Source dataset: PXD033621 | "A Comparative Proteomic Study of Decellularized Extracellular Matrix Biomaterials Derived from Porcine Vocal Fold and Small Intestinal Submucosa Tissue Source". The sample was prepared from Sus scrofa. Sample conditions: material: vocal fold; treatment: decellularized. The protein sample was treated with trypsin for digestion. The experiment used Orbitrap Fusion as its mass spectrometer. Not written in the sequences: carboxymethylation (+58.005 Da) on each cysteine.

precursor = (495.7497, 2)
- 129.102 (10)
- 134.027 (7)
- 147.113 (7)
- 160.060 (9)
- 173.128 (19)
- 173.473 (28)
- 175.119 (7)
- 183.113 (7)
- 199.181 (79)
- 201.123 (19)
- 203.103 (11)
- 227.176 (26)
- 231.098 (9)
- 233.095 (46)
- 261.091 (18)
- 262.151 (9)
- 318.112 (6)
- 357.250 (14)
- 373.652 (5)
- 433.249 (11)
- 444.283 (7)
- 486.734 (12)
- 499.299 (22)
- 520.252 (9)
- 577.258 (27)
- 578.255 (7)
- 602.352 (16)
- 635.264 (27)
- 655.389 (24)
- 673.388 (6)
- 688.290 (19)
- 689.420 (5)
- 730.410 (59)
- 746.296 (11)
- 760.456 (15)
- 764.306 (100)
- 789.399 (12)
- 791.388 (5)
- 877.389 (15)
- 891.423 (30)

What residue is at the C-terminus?
K (lysine).

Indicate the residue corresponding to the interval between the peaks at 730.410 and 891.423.
A residue mass of 161.015, that of cysteine (C) with carboxymethylation, matches the observed gap of 161.013.

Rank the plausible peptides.
VCGASASPLK
Assignment confidence: firm

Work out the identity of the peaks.
y(1)-H2O+ = 129.102 | y(1)+ = 147.113 | a(2)+ = 233.095 | b(2)+ = 261.091 | b(3)+ = 318.112 | y(3)+ = 357.250 | y(4)+ = 444.283 | y(6)+ = 602.352 | y(7)+ = 673.388 | y(8)+ = 730.410 | y(9)+ = 891.423